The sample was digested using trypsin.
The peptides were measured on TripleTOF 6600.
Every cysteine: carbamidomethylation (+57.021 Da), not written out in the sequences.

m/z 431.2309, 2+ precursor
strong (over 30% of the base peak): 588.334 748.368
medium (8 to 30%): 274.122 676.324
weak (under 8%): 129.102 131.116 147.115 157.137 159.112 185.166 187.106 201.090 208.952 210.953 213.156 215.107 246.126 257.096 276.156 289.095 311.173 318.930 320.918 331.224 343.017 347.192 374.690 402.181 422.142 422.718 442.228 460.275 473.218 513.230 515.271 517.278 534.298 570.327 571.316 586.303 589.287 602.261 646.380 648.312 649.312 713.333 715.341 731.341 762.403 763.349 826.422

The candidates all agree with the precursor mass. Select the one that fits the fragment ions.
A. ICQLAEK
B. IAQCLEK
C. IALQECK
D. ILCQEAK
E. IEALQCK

It is A, ICQLAEK. Matching b and y ions: 12 for A, 7 for B, 4 for C, 6 for D and 4 for E.

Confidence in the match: near certain, 99%
Fragment assignments:
m/z 748.368: y6
m/z 588.334: y5
m/z 274.122: b2
m/z 571.316: y5-NH3
m/z 460.275: y4
m/z 402.181: b3
m/z 347.192: y3
m/z 374.690: y6++
m/z 570.327: y5-H2O
m/z 422.718: parent-NH3++
m/z 246.126: a2
m/z 276.156: y2
m/z 715.341: b6
m/z 147.115: y1
m/z 473.218: int CQLA
m/z 515.271: b4
m/z 586.303: b5
m/z 731.341: y6-NH3
m/z 129.102: y1-H2O
m/z 289.095: int CQ
m/z 442.228: int QLAE